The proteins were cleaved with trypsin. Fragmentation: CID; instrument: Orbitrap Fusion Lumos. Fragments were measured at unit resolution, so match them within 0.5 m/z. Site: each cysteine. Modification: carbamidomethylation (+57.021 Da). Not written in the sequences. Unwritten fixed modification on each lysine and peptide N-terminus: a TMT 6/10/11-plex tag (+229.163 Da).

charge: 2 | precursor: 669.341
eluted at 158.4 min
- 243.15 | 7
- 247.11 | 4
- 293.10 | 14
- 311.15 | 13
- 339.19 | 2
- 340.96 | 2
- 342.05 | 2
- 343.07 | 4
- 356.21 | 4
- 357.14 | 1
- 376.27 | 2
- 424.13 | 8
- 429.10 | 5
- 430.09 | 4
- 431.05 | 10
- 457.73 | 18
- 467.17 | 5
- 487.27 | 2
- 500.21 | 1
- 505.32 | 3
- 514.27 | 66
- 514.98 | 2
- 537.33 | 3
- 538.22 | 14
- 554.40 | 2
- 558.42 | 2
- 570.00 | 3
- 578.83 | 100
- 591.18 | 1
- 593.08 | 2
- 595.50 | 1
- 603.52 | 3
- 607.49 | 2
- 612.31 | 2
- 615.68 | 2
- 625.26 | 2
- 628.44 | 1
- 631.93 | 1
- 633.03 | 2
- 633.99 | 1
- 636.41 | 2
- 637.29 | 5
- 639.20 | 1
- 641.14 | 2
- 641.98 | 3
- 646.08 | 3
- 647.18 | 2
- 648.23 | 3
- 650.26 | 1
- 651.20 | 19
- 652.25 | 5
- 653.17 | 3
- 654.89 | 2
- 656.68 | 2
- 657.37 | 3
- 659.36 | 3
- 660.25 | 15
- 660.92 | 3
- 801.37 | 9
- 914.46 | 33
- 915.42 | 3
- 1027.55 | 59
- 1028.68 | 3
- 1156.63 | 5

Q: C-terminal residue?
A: Y, tyrosine.

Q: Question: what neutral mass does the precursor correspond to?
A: 1336.667 Da, where the mass equals 2 times (m/z − 1.00728).

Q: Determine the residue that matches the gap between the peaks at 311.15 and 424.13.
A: The residue matching the gap of 112.98 is leucine or isoleucine (L/I), residue mass 113.08.

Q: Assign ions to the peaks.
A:
m/z 311.15: y2+ +EY
m/z 424.13: y3+ +I
m/z 537.33: y4+ +I
m/z 801.37: b6+
m/z 914.46: b7+ +I
m/z 1027.55: b8+ +I
m/z 1156.63: b9+ +E
m/z 293.10: y2-H2O+
m/z 648.23: y5-NH3+
m/z 660.25: p-H2O++
m/z 915.42: b7+ 13C
m/z 1028.68: b8+ 13C

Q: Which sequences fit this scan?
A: GAEADQIIEY - 99%

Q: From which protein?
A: Aminoacyl tRNA synthetase complex-interacting multifunctional protein 1 (Aimp1, Q4G079), residues 30 to 39.

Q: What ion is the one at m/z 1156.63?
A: The peak at m/z 1156.63 is b9+: the first 9 residues (GAEADQIIE), charge 1+.

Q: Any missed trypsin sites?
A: Missed cleavages: none.

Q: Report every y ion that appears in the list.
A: y2, y3 and y4.